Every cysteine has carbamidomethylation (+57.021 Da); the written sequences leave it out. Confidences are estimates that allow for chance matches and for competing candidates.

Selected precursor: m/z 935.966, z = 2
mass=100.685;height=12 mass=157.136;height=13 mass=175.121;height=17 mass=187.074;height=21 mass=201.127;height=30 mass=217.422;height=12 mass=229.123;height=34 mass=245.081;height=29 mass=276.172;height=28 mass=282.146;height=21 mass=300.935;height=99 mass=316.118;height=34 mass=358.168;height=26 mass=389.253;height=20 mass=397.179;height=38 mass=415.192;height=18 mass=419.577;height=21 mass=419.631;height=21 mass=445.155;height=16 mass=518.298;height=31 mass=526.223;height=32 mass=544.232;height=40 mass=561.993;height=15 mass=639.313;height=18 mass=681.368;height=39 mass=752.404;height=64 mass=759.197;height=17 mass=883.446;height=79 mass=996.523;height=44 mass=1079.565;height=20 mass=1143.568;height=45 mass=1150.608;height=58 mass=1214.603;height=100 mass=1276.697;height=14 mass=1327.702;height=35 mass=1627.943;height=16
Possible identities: {"EVADEIAM[+15.9949]LMAYEITR": 0.99}
Monoisotopic mass: 1869.8852 Da
Share of listed intensity explained: 78%
Cleavages seen: 13 of 15
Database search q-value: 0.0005
Protein's organism: Brochothrix thermosphacta
Measured neutral mass: 1869.917 Da
Annotated peaks:
175.12 y1
187.07 int AD
201.13 a2
229.12 b2
245.08 int DE
276.17 y2
282.15 b3-H2O
316.12 int ADE
358.17 int DEI
389.25 y3
397.18 b4-H2O
415.19 b4
518.30 y4
526.22 b5-H2O
544.23 b5
639.31 b6-H2O
681.37 y5
752.40 y6
883.45 y7
996.52 y8
1079.57 y9-CH4SO
1143.57 y9
1150.61 y10-CH4SO
1214.60 y10
1327.70 y11

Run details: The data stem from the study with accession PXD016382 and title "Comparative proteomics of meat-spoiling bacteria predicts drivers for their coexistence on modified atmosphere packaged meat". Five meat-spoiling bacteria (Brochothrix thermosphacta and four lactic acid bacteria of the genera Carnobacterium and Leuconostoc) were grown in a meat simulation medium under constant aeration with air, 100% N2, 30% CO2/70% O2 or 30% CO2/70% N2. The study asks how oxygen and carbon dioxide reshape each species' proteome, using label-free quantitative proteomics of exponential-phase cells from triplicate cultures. The sample: material: bacterial cells; medium: meat simulation medium; time: exponential growth phase. Peptides were generated by digestion with trypsin. The instrument in this experiment was Q Exactive HF-X; ions were fragmented by HCD.